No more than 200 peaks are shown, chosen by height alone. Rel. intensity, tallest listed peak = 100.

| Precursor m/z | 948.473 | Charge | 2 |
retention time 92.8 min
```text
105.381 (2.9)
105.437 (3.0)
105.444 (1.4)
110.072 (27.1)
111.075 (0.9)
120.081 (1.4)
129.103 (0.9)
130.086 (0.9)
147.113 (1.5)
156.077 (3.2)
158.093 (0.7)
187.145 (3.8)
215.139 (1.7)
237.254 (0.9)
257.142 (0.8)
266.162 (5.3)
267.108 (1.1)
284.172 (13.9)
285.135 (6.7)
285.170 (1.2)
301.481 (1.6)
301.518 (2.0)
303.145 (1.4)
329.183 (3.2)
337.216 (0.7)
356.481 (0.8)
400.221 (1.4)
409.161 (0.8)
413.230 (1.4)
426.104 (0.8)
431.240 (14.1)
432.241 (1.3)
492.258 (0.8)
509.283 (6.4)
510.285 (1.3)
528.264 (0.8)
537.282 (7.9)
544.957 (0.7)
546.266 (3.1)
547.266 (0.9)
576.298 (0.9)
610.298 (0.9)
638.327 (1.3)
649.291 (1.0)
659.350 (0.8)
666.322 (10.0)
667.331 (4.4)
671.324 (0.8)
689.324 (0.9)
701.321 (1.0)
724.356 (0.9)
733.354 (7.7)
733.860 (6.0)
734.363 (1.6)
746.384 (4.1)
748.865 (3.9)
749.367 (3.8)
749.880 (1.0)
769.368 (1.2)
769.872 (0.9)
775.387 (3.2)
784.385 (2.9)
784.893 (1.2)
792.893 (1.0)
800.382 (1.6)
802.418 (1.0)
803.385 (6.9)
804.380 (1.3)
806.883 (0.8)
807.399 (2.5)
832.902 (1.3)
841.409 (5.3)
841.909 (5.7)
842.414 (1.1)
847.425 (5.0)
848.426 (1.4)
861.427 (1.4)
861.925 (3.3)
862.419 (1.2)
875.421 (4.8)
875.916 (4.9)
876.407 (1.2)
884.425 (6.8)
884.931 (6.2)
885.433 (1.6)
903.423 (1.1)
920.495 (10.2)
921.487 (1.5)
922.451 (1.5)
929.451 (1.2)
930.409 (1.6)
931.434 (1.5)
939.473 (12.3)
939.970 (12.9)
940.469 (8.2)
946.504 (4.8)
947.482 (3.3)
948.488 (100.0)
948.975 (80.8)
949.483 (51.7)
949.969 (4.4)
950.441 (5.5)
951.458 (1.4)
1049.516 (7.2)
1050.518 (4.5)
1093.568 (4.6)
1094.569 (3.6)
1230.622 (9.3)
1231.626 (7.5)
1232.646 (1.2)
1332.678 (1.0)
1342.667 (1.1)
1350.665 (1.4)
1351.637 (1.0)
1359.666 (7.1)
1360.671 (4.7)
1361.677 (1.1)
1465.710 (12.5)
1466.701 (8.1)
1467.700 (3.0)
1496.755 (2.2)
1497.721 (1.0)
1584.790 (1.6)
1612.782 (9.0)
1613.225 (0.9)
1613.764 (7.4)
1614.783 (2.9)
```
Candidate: TLNAHEHFVTSLDFHK
Assignment confidence: very strong
Formula: C86H126N24O25 | Calculated monoisotopic mass: 1894.9326 Da | Intensity explained: 50% | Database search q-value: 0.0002 | Observed mass: 1894.931 Da | Order not fixed by the main ion series: T1-L2
Peak identities: 110.07 imm H | 111.08 imm H isotope | 120.08 imm F | 129.10 y1-H2O | 130.09 y1-NH3 | 147.11 y1 | 187.15 a2 | 215.14 b2 | 257.14 internal HF-CO | 266.16 y2-H2O | 267.11 internal HE | 284.17 y2 | 285.14 internal HF | 329.18 b3 | 400.22 b4 | 413.23 y3-H2O | 431.24 y3 | 432.24 y3 isotope | 509.28 a5 | 510.29 a5 isotope | 528.26 y4-H2O | 537.28 b5 | 546.27 y4 | 547.27 y4 isotope | 610.30 b11-H2O^2 | 638.33 a6 | 649.29 b6-NH3 | 659.35 y5 | 666.32 b6 | 667.33 b6 isotope | 671.32 y11-H2O^2 | 724.36 b13-H2O^2 | 733.35 b13^2 | 733.86 b13^2 isotope | 734.36 b13^2 2nd isotope | 746.38 y6 | 748.87 y12^2 | 749.37 y12^2 isotope | 775.39 y13-H2O^2 | 784.39 y13^2 | 784.89 y13^2 isotope | 803.39 b7 | 806.88 b14^2 | 832.90 y14-NH3^2 | 841.41 y14^2 | 841.91 y14^2 isotope | 842.41 y14^2 2nd isotope | 847.43 y7 | 848.43 y7 isotope | 875.42 b15^2 | 875.92 b15^2 isotope | 922.45 a8 | 939.47 precursor-H2O^2 | 939.97 precursor-H2O^2 isotope | 940.47 precursor-H2O^2 2nd isotope | 946.50 y8 | 950.44 b8 | 1049.52 b9 | 1050.52 b9 isotope | 1093.57 y9 | 1094.57 y9 isotope | 1230.62 y10 | 1231.63 y10 isotope | 1332.68 b12-H2O | 1350.67 b12 | 1359.67 y11 | 1360.67 y11 isotope | 1361.68 y11 2nd isotope | 1465.71 b13 | 1466.70 b13 isotope | 1467.70 b13 2nd isotope | 1584.79 a14 | 1612.78 b14

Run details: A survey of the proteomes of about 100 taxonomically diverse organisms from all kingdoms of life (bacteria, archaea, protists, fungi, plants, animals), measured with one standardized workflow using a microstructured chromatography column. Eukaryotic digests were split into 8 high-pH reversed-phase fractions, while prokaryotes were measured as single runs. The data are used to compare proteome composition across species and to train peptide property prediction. Recorded for this sample: organism: Gallus gallus; fraction: high-pH fraction 7. The digestion used trypsin. Setup: Q Exactive, HCD.